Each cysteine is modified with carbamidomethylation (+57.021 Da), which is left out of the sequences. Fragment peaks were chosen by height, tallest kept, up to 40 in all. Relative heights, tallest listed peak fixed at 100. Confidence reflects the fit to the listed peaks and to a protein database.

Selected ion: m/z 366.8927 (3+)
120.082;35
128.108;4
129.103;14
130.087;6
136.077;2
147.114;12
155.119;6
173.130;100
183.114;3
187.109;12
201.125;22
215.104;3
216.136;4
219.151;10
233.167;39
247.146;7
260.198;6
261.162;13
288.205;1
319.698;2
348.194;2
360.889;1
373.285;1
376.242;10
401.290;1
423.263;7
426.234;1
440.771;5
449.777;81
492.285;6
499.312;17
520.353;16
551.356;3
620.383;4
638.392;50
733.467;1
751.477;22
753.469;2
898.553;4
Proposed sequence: TVFLSKYLK - 0.99
Mods: none
Molecular formula: C54H87N11O13
Calculated monoisotopic mass: 1097.6485 Da
Precursor error: +7.1 ppm
Bond coverage: 8 of 8
Species: Homo sapiens
Observed mass: 1097.656 Da
Order not fixed by the main ion series: none
Assigned peaks:
120.082;35 imm(F)
128.108;4 ?
129.103;14 y1-H2O+
130.087;6 y1-NH3+
136.077;2 imm(Y)
147.114;12 y1+
155.119;6 ?
173.130;100 a2+
183.114;3 b2-H2O+
187.109;12 ?
201.125;22 b2+
215.104;3 ?
216.136;4 internal SK
219.151;10 internal VF-CO
233.167;39 internal FL-CO
247.146;7 internal VF
260.198;6 y2+
261.162;13 internal FL
288.205;1 ?
319.698;2 y5++
348.194;2 b3+
360.889;1 p-H2O+++
373.285;1 ?
376.242;10 y6++
401.290;1 ?
423.263;7 y3+
426.234;1 ?
440.771;5 y7-H2O++
449.777;81 y7++
492.285;6 internal LSKY
499.312;17 y8++
520.353;16 ?
551.356;3 y4+
620.383;4 y5-H2O+
638.392;50 y5+
733.467;1 y6-H2O+
751.477;22 y6+
753.469;2 ?
898.553;4 y7+

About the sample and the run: The specimen is from Homo sapiens. Digestion was done with trypsin. Frag. method: HCD.